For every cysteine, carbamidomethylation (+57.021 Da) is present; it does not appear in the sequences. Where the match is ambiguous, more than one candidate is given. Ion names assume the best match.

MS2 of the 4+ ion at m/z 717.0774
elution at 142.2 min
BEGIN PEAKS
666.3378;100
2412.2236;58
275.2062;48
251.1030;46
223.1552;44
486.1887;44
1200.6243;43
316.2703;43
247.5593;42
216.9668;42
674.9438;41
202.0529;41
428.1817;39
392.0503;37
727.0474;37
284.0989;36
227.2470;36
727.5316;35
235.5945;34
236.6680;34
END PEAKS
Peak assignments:
a(2)	223.1552
y(2)	275.2062
b(6)	666.3378
Peptide matches:
#1 HILGMNVADYMSYLMEEDEDAYKK (confidence 60%)

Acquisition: Sample species: Sparus aurata. Label-free shotgun proteomics of gilthead seabream liver to characterise the hepatic stress response. Three separate trials (overcrowding, repeated net handling with air exposure, and hypoxia) each compared a control group with a challenged group in triplicate tanks, with two fish sampled per tank. The sample: material: liver; trial: overcrowding; time: 54 days. Protein cleavage by trypsin. Which instrument? Q Exactive.